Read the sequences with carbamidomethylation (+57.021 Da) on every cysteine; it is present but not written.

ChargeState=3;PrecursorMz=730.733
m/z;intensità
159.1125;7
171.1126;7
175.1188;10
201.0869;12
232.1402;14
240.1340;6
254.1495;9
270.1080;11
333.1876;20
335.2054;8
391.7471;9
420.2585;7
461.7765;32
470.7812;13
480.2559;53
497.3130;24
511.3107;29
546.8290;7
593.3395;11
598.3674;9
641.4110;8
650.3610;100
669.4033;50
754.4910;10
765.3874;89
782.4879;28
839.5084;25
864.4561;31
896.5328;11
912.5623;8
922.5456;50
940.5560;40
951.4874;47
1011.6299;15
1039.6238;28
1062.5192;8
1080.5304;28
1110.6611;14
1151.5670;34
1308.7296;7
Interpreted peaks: [(175.1188, "y1"), (232.1402, "y2"), (333.1876, "y3"), (480.2559, "y4"), (593.3395, "y5"), (650.3610, "y6"), (765.3874, "y7"), (864.4561, "y8"), (951.4874, "y9"), (1080.5304, "y10"), (1151.5670, "y11"), (598.3674, "b6"), (669.4033, "b7"), (335.2054, "b7 2+"), (782.4879, "b8"), (391.7471, "b8 2+"), (839.5084, "b9"), (420.2585, "b9 2+"), (940.5560, "b10"), (470.7812, "b10 2+"), (1039.6238, "b11"), (1110.6611, "b12"), (1062.5192, "y10-H2O"), (922.5456, "b10-H2O"), (461.7765, "b10-H2O 2+"), (511.3107, "b11-H2O 2+"), (546.8290, "b12-H2O 2+"), (1308.7296, "b14-H2O"), (641.4110, "a7"), (754.4910, "a8"), (912.5623, "a10"), (1011.6299, "a11"), (171.1126, "int(LG)"), (201.0869, "int(AE)")]
Candidate peptides:
#1 RLGLTGALGTVAESVDGIFTGR: 99%
Formula: C95H160N28O31
Calculated monoisotopic mass: 2189.1804 Da
Bond coverage: 16 of 21
From protein: Phosphoserine phosphatase SerB1 (serB1, P9WGJ3)
Taxon: Mycobacterium tuberculosis
Observed mass: 2189.177 Da
Order taken from the database: R1-G6

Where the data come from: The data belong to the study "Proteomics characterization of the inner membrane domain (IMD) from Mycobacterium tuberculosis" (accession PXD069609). Sample from Mycobacterium tuberculosis TBR27. Enzyme used for proteolysis: trypsin. These spectra were measured on Q Exactive.